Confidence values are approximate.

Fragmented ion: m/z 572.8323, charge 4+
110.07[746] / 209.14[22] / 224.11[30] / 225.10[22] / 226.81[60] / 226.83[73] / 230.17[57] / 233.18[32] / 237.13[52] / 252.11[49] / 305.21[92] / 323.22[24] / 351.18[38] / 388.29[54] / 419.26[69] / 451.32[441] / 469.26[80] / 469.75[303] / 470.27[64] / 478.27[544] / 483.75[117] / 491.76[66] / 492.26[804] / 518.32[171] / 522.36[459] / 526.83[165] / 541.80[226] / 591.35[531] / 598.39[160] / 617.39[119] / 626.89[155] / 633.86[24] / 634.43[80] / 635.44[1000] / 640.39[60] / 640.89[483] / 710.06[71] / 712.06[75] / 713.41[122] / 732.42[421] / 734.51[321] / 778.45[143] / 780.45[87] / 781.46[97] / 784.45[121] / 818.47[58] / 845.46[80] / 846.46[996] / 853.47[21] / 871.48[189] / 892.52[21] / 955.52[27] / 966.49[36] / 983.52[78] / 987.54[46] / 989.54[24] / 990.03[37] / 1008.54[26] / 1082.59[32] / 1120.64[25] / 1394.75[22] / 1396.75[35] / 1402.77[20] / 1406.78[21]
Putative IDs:
  (+304.21)-IK(+304.21)SDEVHSADFK(+304.21) | firm
Modifications: a TMTpro tag on the N-terminus, a TMTpro tag on K2 and a TMTpro tag on K12
Formula: C84[13C]21H169N19[15N]6O30
Theoretical neutral mass: 2287.2994 Da
Precursor error: +0.3 ppm
Backbone bonds with an ion: 8 of 11
Organism: Bdellovibrio bacteriovorus
Observed mass: 2287.300 Da
Order taken from the database: I1-D4
Marked peaks: imm(H) at 110.07, cleaved tag at 305.21, y(1) at 451.32, b(4) 2+ at 526.83, b(5) 2+ at 591.35, y(2) at 598.39, b(6) 2+ at 640.89, y(3) at 713.41, y(4) at 784.45, y(5)-H2O at 853.47, y(5) at 871.48, y(6) at 1008.54

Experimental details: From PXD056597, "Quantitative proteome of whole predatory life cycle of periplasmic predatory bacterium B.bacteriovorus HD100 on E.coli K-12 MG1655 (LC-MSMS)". Sample origin: Bdellovibrio bacteriovorus HD100. Sample details: strain: HD100 and K-12 MG1655; material: cell pellet; genotype: wild type; medium: Ca/HEPES buffer. The peptides result from digestion with trypsin. Measurements were performed with Orbitrap Fusion Lumos as the instrument.